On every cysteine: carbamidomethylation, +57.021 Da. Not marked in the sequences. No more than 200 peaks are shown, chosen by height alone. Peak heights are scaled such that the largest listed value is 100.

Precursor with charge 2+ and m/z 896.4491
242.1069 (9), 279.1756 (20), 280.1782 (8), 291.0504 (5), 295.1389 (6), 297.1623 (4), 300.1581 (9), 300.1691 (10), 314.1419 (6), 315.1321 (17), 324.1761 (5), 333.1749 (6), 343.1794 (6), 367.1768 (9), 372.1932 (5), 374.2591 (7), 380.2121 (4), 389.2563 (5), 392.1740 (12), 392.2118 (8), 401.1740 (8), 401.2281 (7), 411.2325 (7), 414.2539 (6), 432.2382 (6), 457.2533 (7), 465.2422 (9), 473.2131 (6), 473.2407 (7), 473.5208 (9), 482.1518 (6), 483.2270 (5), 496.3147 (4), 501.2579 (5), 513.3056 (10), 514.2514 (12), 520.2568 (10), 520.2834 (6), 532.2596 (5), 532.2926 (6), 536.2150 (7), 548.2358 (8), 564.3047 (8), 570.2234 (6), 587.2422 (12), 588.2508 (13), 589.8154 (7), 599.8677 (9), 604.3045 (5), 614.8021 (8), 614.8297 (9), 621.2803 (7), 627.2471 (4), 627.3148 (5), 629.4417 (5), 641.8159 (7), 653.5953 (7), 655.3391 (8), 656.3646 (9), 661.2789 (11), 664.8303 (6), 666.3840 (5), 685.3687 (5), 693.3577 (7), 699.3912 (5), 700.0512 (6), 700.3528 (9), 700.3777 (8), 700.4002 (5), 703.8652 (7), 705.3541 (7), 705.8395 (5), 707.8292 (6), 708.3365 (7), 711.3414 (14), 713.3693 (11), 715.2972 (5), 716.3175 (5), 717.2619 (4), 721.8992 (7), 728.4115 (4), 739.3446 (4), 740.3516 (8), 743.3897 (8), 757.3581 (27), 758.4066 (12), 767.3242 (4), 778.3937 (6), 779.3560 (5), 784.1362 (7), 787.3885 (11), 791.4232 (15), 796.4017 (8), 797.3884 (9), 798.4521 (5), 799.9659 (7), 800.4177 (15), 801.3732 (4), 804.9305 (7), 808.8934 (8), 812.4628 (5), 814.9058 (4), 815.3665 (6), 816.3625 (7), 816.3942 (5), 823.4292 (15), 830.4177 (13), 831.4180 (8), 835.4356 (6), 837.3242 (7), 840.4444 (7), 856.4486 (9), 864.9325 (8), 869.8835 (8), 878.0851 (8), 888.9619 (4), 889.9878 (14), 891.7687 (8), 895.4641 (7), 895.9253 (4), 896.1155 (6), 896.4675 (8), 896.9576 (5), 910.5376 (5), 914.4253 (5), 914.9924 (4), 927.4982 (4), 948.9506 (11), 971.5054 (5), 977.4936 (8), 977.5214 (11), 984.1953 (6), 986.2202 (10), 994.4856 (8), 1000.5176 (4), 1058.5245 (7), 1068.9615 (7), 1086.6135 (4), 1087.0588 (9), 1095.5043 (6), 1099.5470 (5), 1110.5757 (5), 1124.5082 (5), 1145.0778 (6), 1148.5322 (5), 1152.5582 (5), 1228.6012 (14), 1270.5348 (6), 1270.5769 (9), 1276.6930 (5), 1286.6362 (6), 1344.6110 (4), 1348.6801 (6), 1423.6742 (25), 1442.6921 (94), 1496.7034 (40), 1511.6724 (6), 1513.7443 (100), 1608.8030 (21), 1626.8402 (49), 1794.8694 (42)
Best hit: NAESNAEVKGLDVDALF
Certainty: 60%
Peak annotations: 279.1756 = y2, 465.2422 = y4, 564.3047 = y5, 977.5214 = y9, 1276.6930 = y12, 315.1321 = b3, 587.2422 = b6, 815.3665 = b8, 1228.6012 = b12, 614.8021 = b12 2+, 1442.6921 = b14, 1513.7443 = b15, 757.3581 = b15 2+, 1626.8402 = b16, 830.4177 = y16-H2O 2+, 570.2234 = b6-NH3, 655.3391 = b13-H2O 2+, 1496.7034 = b15-NH3, 1608.8030 = b16-H2O, 300.1581 = int(AEV), 401.1740 = int(DVDA), 280.1782 = y2 isotope

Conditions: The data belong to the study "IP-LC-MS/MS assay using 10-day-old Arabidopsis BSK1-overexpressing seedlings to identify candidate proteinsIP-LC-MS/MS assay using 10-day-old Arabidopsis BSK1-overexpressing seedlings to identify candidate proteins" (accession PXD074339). The sample originates from Arabidopsis thaliana. The sample: material: seedlings; time: 10 days; extract: anti-GFP immunoprecipitation. Proteolytic enzyme: trypsin. Instrument: timsTOF Pro, CID.